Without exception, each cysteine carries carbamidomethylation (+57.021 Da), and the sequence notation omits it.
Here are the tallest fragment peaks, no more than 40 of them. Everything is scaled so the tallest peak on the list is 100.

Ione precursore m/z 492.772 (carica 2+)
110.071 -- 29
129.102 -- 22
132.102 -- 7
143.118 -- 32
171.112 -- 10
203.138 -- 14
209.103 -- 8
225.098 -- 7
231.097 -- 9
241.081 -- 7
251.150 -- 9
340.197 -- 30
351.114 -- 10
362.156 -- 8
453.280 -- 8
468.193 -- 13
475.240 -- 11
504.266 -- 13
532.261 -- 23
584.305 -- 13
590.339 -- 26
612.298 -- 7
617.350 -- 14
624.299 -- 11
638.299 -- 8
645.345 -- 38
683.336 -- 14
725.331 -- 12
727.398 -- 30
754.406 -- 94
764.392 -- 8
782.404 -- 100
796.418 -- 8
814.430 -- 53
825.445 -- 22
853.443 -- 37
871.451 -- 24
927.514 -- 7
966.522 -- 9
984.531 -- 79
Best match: GLSHHIHAL - 0.99
PTMs: none | Share of listed intensity explained: 82% | Backbone bonds with an ion: 8 of 8 | From protein: ATPase family AAA domain-containing protein 2B (ATAD2B, Q9ULI0) | Position in protein: 404-412 | Neutral mass: 983.529 Da | Order not fixed by the main ion series: none
Peak identities: immonium H 110.071, y1 132.102, a2 143.118, b2 171.112, y2 203.138, HA internal 209.103, SH internal 225.098, HI internal 251.150, y3 340.197, SHH internal 362.156, y4 453.280, LSHH internal 475.240, a5 504.266, b5 532.261, y5 590.339, a6 617.350, b6 645.345, y6 727.398, a7 754.406, b7-H2O 764.392, b7 782.404, y7-H2O 796.418, y7 814.430, a8 825.445, b8 853.443, y8 927.514, precursor 984.531

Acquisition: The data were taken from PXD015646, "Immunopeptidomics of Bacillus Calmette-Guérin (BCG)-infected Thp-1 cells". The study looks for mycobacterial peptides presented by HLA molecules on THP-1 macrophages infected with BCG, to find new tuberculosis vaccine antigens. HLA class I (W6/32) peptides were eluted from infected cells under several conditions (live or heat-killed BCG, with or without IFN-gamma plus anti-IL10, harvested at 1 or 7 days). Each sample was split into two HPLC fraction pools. Conditions of this sample: organism: Homo sapiens infected with Mycobacterium bovis BCG; strain: THP-1; material: macrophage-like cells (PMA-differentiated); treatment: infection with BCG-GFP; extract: HLA class I-bound peptides (W6/32 immunoprecipitation); fraction: pooled even HPLC fractions. The peptides went into the measurement without being digested by a protease. MS instrument: Orbitrap Fusion Lumos.